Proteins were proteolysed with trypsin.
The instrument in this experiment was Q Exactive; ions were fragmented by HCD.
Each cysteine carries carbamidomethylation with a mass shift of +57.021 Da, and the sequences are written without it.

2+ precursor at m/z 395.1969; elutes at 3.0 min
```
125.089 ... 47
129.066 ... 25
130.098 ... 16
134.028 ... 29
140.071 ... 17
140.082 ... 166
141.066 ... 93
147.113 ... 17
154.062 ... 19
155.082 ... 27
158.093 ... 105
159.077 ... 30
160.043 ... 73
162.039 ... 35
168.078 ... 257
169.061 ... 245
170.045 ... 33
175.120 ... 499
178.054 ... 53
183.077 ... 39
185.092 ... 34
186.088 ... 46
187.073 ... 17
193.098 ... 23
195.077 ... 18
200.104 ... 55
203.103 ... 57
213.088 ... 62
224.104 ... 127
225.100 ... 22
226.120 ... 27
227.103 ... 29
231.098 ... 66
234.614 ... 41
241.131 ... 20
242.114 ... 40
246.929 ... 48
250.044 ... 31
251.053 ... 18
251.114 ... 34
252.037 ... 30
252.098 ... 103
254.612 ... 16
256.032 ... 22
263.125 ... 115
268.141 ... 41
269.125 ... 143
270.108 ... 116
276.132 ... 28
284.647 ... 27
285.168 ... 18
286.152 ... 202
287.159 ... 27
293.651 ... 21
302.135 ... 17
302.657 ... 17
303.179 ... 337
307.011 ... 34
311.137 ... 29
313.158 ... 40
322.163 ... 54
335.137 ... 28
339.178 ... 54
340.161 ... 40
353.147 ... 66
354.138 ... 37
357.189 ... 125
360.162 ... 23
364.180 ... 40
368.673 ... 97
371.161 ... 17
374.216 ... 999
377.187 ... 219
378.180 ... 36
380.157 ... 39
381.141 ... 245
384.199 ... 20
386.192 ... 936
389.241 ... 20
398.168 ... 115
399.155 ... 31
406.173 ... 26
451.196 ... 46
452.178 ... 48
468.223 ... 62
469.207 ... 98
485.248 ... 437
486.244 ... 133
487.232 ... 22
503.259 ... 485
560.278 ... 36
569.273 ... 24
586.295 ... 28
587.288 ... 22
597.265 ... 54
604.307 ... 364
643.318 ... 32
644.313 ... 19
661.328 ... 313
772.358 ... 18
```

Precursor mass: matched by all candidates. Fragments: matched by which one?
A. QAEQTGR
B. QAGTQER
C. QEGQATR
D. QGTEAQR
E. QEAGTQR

The answer is QGTEAQR, option D. The matched b and y ions number 3 for A, 3 for B, 2 for C, 8 for D and 3 for E.

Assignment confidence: secure, 99%
Peak identities: 141.066 [int. GT-H2O], 158.093 [a2], 159.077 [int. GT], 168.078 [b2-H2O], 169.061 [b2-NH3], 175.120 [y1], 186.088 [b2], 200.104 [int. AQ], 203.103 [int. TE-CO], 213.088 [int. TE-H2O], 231.098 [int. TE], 269.125 [b3-H2O], 270.108 [b3-NH3], 285.168 [y2-H2O], 286.152 [y2-NH3], 293.651 [y5-H2O++], 302.135 [int. TEA], 302.657 [y5++], 303.179 [y2], 322.163 [y6-H2O++], 357.189 [y3-NH3], 374.216 [y3], 386.192 [prec-H2O++], 398.168 [b4-H2O], 399.155 [b4-NH3], 469.207 [b5-H2O], 485.248 [y4-H2O], 503.259 [y4], 586.295 [y5-H2O], 597.265 [b6-H2O], 604.307 [y5], 643.318 [y6-H2O], 661.328 [y6]